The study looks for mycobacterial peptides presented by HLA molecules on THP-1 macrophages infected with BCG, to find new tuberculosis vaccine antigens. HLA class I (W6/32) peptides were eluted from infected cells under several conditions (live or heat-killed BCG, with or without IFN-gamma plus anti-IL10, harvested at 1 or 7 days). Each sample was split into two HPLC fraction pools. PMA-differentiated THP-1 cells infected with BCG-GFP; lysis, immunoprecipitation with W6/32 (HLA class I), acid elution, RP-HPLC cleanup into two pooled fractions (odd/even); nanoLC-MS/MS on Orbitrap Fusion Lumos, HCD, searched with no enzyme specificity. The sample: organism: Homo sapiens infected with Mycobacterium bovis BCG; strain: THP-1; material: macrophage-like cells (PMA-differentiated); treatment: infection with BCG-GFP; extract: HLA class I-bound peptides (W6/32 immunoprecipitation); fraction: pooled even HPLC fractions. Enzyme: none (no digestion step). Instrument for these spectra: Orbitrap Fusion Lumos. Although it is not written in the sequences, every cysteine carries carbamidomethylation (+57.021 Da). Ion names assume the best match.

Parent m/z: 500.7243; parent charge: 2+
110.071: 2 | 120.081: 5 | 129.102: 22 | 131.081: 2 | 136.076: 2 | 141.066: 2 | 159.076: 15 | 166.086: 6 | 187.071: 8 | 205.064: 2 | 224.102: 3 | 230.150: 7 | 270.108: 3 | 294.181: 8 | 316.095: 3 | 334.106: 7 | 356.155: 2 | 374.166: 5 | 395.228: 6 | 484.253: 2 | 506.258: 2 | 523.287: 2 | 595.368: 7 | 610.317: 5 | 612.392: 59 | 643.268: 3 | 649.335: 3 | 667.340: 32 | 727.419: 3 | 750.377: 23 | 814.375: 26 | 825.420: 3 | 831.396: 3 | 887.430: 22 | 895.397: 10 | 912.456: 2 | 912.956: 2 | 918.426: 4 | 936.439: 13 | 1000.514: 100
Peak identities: y1 = 166.09, y2 = 294.18, y3 = 395.23, y4 = 523.29, y5 = 610.32, y6 = 667.34, y7 = 814.38, b2 = 187.07, b3 = 334.11, y4-NH3 = 506.26, y6-H2O = 649.34, y7-CH4SO = 750.38, b3-CH4SO = 270.11, b3-H2O = 316.10, b7-CH4SO = 643.27, a2 = 159.08, int. GSQT = 374.17, imm F = 120.08
Likeliest peptide: DAM(+15.99)GSQTKF (almost certain, 99%)
Mods: oxidation on M3; Error: +0.9 ppm; Bond coverage: 7 of 8; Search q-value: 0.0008; Protein match: RuvB-like 2 (RUVBL2, Q9Y230)